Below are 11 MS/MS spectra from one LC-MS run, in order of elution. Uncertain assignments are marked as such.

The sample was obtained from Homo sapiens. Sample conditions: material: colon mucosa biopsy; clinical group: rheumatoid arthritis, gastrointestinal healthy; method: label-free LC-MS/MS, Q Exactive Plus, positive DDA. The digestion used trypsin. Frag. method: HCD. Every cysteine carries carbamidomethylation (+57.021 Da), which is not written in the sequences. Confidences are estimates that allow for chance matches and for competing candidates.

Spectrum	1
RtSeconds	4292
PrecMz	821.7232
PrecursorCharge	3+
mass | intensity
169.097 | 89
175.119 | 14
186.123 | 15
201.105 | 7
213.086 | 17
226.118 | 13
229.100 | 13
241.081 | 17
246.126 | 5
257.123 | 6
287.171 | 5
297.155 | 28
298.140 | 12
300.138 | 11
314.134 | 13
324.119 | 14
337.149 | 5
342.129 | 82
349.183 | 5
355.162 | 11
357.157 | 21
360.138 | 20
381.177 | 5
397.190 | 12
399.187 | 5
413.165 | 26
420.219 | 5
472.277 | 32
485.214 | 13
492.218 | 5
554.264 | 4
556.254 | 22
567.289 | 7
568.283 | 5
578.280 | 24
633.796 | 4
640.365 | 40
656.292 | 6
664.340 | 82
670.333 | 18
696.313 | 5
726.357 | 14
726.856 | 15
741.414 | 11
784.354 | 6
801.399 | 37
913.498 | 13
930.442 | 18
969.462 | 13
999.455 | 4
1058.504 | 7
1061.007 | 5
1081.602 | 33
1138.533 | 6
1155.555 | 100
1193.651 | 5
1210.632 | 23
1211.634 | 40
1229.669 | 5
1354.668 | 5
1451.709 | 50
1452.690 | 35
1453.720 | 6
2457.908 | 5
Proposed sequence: PAMPMQQARPAQ[+0.9840]PQEHPFASSR (30%) or PAMPMQQARPAQPQEHPFASSR picked at isotope +1 (30%) or PAMPMQQ[+0.9840]ARPAQPQEHPFASSR (20%) or PAMPMQQAR[+0.9840]PAQPQEHPFASSR (15%)
Source protein: Protein transport protein Sec23B (SEC23B, Q15437)
Protein's organism: Homo sapiens
Matched peaks (first sequence):
169.10	b2
175.12	y1
201.11	int. MP-CO
226.12	int. PQ
229.10	int. MP
257.12	int. QQ
298.14	int. PAQ[+0.9840]
300.14	b3
349.18	y3
355.16	int. Q[+0.9840]PQ
357.16	int. PMQ
360.14	int. MPM
397.19	b4
420.22	y4
492.22	int. PQEH
556.25	int. PMQQA
567.29	y5
578.28	y10²⁺
633.80	y11-H2O²⁺
656.29	b6
664.34	y6
726.86	y13²⁺
784.35	b7
801.40	y7
930.44	y8
1058.50	y9
1138.53	y10-NH3
1155.56	y10
1452.69	y13

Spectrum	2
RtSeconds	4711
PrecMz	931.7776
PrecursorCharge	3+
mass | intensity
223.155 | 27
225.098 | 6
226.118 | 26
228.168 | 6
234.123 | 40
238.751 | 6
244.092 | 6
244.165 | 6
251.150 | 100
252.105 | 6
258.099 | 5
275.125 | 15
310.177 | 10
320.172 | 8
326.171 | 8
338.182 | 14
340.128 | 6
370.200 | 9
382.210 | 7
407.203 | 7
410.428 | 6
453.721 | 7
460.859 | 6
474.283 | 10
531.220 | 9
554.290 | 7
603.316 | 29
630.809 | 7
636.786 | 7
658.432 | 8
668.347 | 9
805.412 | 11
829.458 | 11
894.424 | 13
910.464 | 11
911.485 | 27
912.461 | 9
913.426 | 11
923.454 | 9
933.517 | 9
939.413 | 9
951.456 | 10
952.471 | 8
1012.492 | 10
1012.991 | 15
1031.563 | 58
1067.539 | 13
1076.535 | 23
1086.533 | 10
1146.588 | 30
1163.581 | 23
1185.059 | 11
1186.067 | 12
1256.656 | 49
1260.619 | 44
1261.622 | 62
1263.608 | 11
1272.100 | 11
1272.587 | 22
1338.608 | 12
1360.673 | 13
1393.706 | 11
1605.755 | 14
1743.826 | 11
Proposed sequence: LHSSPQMAAQHNMVDDGSGKVEIWR (90%)
Share of listed intensity explained: 39%
Source protein: Scinderin (SCIN, Q9Y6U3)
Protein's organism: Homo sapiens
Matched peaks:
223.16	a2
251.15	b2
320.17	b3-H2O
338.18	b3
407.20	b4-H2O
474.28	y3
603.32	y4
923.45	b9
1031.56	y9
1146.59	y10
1185.06	y21²⁺
1261.62	y11
1272.10	y23²⁺
1360.67	y12
1605.76	y14

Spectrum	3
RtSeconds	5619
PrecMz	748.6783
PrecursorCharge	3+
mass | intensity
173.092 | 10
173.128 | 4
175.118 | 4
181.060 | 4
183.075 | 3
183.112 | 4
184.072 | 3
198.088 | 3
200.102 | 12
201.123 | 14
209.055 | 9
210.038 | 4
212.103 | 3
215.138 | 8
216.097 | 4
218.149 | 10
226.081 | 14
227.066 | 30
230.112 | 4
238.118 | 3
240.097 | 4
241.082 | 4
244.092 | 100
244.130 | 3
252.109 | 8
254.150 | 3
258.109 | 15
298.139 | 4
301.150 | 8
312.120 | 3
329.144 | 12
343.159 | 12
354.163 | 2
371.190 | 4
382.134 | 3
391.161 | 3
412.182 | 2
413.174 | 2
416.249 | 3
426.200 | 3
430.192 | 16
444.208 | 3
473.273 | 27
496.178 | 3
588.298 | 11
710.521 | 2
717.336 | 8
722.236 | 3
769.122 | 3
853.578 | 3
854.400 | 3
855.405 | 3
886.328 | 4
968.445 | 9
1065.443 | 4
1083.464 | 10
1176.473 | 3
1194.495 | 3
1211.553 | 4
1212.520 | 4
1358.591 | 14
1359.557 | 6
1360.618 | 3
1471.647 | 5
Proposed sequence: DQVTAQEIFQDNHEDGPTAK picked at isotope +1 (90%)
Share of listed intensity explained: 77%
Source protein: X-ray repair cross-complementing protein 5 (XRCC5, P13010)
Protein's organism: Homo sapiens
Matched peaks:
173.09	int. TA
200.10	int. AQ
201.12	y2-NH3
216.10	a2
218.15	y2
226.08	b2-H2O
227.07	b2-NH3
230.11	int. QE-CO
240.10	int. QE-H2O
244.09	b2
252.11	int. NH
258.11	int. QE
301.15	int. TAQ
329.14	int. AQE
343.16	b3
371.19	int. QEI
382.13	int. HED
391.16	int. FQD
416.25	y4
426.20	b4-H2O
430.19	int. TAQE
444.21	b4
473.27	y5
496.18	int. DNHE
588.30	y6
717.34	y7
854.40	y8
855.41	y8 13C
968.45	y9
1065.44	y10-H2O
1083.46	y10
1194.50	y11-NH3
1358.59	y12

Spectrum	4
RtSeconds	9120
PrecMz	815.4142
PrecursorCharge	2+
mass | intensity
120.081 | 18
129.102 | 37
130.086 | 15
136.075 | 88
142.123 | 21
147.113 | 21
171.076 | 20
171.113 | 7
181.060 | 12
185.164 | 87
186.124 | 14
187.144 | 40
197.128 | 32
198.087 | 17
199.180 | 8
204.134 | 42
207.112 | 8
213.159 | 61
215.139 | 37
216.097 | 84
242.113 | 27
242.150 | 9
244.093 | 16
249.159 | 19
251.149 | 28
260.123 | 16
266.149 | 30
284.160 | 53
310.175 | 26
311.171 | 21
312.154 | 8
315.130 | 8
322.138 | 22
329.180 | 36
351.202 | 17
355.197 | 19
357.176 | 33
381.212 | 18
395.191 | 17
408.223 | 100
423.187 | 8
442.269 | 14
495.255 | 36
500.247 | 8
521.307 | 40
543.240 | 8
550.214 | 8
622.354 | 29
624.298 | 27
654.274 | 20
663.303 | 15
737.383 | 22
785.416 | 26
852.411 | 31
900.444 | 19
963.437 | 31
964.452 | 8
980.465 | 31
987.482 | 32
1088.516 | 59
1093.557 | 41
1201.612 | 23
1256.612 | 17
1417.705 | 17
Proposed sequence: VLSQ[+0.9840]LTSDYTIGFGK (80%) or VLSQLTSDYTIGFGK picked at isotope +1 (10%)
The 1 Da shift has two readings: isotope or deamidation.
Source protein: Integrin beta-4 (ITGB4, P16144)
Protein's organism: Homo sapiens
Matched peaks (first sequence):
120.08	imm. F
129.10	y1-H2O
130.09	y1-NH3
136.08	imm. Y
147.11	y1
185.16	a2
186.12	y2-H2O
204.13	y2
213.16	b2
351.20	y3
408.22	y4
521.31	y5
622.35	y6
785.42	y7
900.44	y8
987.48	y9
1088.52	y10
1201.61	y11
Probable second peptide in the scan: ITSAYLQDIENAYK [z=2] - b2 215.14, y2 310.18, y3 381.21, y4 495.26, y5 624.30, y6 737.38, y7 852.41, y8 980.47, y9 1093.56, y10 1256.61

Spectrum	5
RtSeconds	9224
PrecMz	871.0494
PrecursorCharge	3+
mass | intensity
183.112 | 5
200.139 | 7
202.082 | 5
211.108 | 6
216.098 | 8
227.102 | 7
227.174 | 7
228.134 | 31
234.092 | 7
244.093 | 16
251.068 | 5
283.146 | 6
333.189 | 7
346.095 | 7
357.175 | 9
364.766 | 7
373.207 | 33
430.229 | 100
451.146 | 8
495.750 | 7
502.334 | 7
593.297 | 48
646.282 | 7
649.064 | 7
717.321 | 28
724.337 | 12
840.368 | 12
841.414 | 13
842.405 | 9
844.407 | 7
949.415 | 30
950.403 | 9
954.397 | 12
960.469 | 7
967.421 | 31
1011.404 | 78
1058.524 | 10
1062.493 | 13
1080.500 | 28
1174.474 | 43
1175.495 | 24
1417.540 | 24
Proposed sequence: KCVEEAYSLLNEYGDDMYGPEK picked at isotope +1 (90%)
Share of listed intensity explained: 79%
Source protein: THUMP domain-containing protein 1 (THUMPD1, Q9NXG2)
Protein's organism: Homo sapiens
Matched peaks:
200.14	int. LN-CO
216.10	int. NE-CO
227.10	int. PE
227.17	int. LL
228.13	int. LN
244.09	int. NE
357.18	int. LNE
373.21	y3
430.23	y4
451.15	int. YGDD
593.30	y5
646.28	b5
717.32	b6
724.34	y6
949.42	b8-H2O
950.40	b8-NH3
954.40	y8
967.42	b8
1011.40	y9
1062.49	b9-H2O
1080.50	b9
1174.47	y10
1417.54	y12

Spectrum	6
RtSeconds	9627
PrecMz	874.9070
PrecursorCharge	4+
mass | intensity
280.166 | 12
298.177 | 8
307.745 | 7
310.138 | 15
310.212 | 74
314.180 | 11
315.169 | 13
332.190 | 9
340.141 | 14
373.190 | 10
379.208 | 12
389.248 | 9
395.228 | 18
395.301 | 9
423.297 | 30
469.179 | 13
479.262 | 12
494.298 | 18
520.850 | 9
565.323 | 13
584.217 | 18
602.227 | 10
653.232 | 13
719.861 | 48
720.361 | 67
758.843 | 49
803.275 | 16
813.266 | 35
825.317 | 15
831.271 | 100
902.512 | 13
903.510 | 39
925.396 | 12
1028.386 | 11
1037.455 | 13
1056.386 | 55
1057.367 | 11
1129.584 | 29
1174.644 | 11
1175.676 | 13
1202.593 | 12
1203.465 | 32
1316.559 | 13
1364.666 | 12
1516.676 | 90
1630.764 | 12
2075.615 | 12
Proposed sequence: AHMEDSCPQFLGPSPLVIPMNHETDVNFQGK picked at isotope +1 (90%)
Share of listed intensity explained: 63%
Source protein: Plexin-B2 (PLXNB2, O15031)
Protein's organism: Homo sapiens
Matched peaks:
280.17	int. SPL-H2O
298.18	int. SPL
310.21	int. PLV
314.18	y3-H2O
315.17	y3-NH3
332.19	y3
340.14	b3
395.23	int. PSPL
423.30	int. PLVI
469.18	b4
479.26	y4
494.30	int. PSPLV
584.22	b5
602.23	b10²⁺
653.23	b6-H2O
758.84	y13²⁺
803.28	a7
813.27	b7-H2O
831.27	b7
1028.39	a9
1056.39	b9
1203.47	b10
1316.56	b11
1516.68	y13

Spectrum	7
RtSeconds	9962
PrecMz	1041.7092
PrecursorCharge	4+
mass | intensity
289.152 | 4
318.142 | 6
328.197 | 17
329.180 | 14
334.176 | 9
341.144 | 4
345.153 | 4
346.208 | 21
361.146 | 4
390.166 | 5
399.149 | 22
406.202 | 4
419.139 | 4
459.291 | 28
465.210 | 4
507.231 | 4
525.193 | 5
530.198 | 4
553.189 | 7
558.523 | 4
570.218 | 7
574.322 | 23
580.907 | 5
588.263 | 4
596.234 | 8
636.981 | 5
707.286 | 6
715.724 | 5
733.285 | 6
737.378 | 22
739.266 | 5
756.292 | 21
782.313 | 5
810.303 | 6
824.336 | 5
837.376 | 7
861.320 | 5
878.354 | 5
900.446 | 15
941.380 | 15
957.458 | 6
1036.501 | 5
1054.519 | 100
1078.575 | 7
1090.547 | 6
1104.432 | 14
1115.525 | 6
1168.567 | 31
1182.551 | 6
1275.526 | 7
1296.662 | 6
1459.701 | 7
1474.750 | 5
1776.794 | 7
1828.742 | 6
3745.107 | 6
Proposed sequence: AVYPEGDGNWAN[+0.9840]YNTFGSAEAATSDDYKNPGYYDIQAK (35%) or AVYPEGDGN[+0.9840]WANYNTFGSAEAATSDDYKNPGYYDIQAK (30%) or AVYPEGDGNWANYNTFGSAEAATSDDYKNPGYYDIQAK picked at isotope +1 (15%) or none of these (20%)
Source protein: Intelectin-1 (ITLN1, Q8WWA0)
Protein's organism: Homo sapiens
Matched peaks (first sequence):
318.14	int. PGY
328.20	y3-H2O
329.18	y3-NH3
334.18	b3
346.21	y3
390.17	int. YPE
399.15	int. PEGD
419.14	int. TSDD
459.29	y4
570.22	int. PEGDGN
574.32	y5
596.23	int. PGYYD
737.38	y6
900.45	y7
957.46	y8
1036.50	y9-H2O
1054.52	y9
1168.57	y10
1182.55	y22²⁺
1275.53	b12
1296.66	y11
1459.70	y12
1776.79	y15

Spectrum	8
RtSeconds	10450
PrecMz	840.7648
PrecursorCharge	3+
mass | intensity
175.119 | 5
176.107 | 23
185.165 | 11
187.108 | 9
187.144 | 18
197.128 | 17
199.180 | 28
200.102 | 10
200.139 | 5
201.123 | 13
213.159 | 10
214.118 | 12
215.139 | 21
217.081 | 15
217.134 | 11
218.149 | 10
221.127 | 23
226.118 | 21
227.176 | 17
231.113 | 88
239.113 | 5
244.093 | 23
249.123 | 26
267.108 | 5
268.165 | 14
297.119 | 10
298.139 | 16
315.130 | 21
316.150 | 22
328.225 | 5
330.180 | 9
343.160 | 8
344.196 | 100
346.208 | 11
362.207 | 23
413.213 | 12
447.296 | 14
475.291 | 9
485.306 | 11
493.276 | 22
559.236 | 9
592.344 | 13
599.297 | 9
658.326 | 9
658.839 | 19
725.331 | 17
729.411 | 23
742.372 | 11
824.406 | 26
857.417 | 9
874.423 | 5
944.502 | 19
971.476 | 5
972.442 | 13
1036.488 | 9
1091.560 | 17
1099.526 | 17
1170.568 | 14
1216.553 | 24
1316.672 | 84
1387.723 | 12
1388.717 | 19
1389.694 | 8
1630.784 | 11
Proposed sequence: FTLIVTDVNEAPQFSQHVFQAK picked at isotope +1 (55%) or FTLIVTDVN[+0.9840]EAPQFSQHVFQAK (35%)
Source protein: Cadherin-17 (CDH17, Q12864)
Protein's organism: Homo sapiens
Matched peaks (first sequence):
185.17	int. IV-CO
187.14	int. TL-CO
197.13	int. TL-H2O
199.18	int. LI-CO
200.10	int. QA
200.14	y2-H2O
201.12	y2-NH3
213.16	int. IV
214.12	int. VN
215.14	int. TL
217.08	int. TD
218.15	y2
221.13	a2
226.12	int. PQ
227.18	int. LI
231.11	b2-H2O
244.09	int. NE
249.12	b2
297.12	int. NEA-H2O
298.14	int. EAP
315.13	int. NEA
316.15	int. VTD
328.23	int. TLI
343.16	int. VNE
344.20	b3-H2O
346.21	y3
362.21	b3
447.30	a4
475.29	b4
493.28	y4
592.34	y5
658.84	y11²⁺
725.33	int. PQFSQH
944.50	y8
1091.56	y9
1316.67	y11
1630.78	y14

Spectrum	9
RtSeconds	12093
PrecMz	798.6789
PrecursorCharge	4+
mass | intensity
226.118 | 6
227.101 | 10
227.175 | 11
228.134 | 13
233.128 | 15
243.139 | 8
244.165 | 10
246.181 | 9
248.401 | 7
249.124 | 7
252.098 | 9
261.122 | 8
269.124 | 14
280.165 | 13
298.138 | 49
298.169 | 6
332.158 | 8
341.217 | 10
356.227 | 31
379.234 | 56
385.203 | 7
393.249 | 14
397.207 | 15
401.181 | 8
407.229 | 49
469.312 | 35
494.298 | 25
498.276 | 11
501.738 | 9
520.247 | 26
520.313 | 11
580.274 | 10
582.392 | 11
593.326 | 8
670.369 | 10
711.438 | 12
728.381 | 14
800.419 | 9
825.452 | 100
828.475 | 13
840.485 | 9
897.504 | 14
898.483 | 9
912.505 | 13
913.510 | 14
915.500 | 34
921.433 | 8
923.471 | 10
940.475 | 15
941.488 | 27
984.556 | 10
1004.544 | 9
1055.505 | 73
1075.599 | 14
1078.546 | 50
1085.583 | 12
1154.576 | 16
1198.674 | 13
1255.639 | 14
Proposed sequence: KNIILEEGKEILVGDVGQTVDDPYATFVK picked at isotope +1 (90%)
Share of listed intensity explained: 39%
Source protein: Cofilin-1 (CFL1, P23528)
Protein's organism: Homo sapiens
Matched peaks:
226.12	b2-NH3
246.18	y2
332.16	int. PYA
341.22	int. NII
356.23	b3
393.25	y3
469.31	b4
494.30	y4
580.27	int. PYATF
582.39	b5
711.44	b6
825.45	y7
840.49	b7
897.50	b8
940.48	y8
1055.51	y9
1154.58	y10
1255.64	y11

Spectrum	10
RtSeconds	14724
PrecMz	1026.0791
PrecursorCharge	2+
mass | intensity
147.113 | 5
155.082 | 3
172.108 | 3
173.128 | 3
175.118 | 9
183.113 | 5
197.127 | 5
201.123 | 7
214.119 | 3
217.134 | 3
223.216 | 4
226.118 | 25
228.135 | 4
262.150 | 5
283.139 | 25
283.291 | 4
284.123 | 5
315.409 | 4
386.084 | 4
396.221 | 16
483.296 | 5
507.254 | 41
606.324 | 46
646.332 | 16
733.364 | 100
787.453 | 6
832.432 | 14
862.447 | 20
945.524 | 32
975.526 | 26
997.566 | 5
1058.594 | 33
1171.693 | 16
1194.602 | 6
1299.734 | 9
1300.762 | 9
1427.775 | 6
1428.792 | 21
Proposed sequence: QLGPQVQQIILVSPMGVSR picked at isotope +1 (90%)
Share of listed intensity explained: 81%
Source protein: General vesicular transport factor p115 (USO1, O60763)
Protein's organism: Homo sapiens
Matched peaks:
155.08	int. GP
175.12	y1
226.12	int. PQ
228.14	int. QV
262.15	y2
283.14	int. GPQ
396.22	b4
507.25	b5-NH3
606.32	b6-NH3
646.33	y6
733.36	y7
832.43	y8
862.45	b8-NH3
945.52	y9
975.53	b9-NH3
1058.59	y10
1171.69	y11
1299.73	y12
1300.76	b12-NH3

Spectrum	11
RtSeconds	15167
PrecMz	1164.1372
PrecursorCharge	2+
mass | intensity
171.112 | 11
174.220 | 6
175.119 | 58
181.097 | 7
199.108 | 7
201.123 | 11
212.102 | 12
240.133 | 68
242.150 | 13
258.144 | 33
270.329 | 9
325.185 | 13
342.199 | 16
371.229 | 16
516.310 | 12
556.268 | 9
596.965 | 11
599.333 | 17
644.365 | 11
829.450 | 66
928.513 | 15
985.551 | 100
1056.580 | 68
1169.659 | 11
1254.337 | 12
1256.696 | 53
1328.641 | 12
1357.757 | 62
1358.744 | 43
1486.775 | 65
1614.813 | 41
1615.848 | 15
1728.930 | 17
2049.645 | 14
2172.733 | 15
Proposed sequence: GTVLLDLQETSLAGVANQLLDR picked at isotope +1 (85%) or none of these (15%)
Share of listed intensity explained: 79%
Source protein: Band 3 anion transport protein (SLC4A1, P02730)
Protein's organism: Homo sapiens
Matched peaks:
171.11	int. VA
175.12	y1
201.12	int. TV
240.13	b3-H2O
242.15	int. LQ
258.14	b3
342.20	int. LLD
371.23	b4
516.31	y4
599.33	b6
644.37	y5
829.45	y7
928.51	y8
985.55	y9
1056.58	y10
1169.66	y11
1256.70	y12
1357.76	y13
1486.78	y14
1614.81	y15